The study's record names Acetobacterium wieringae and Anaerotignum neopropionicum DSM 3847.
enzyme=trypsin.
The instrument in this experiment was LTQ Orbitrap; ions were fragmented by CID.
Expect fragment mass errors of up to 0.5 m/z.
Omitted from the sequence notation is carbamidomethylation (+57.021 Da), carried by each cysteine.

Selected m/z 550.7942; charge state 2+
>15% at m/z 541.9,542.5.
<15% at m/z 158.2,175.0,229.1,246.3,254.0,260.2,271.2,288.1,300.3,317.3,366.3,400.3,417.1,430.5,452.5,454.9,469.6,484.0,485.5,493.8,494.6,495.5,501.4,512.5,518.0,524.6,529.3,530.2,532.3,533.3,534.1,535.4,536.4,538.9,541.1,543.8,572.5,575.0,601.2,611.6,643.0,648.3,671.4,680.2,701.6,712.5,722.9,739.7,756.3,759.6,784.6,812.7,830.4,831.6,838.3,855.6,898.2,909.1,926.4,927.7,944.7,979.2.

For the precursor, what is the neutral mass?
(m/z − 1.00728) × 2 = 1099.574 Da.

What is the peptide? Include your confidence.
{"NREEAAIAAR": 0.99}

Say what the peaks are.
y3 (317.3), y4 (430.5), y5 (501.4), y6 (572.5), y7 (701.6), y8 (830.4), b2 (271.2), b4 (529.3), b6 (671.4), b7 (784.6), b8 (855.6), b9 (926.4), precursor-18^2 (541.9), b4 13C (530.2)

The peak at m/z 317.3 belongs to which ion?
mz=317.3; ion=y3; description=the last 3 residues (AAR), charge 1+

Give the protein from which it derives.
DUF1015 family protein (ACWI_06130, A0A1F2PLM5, Acetobacterium wieringae), residues 29 to 38 (shared; other genes: 1).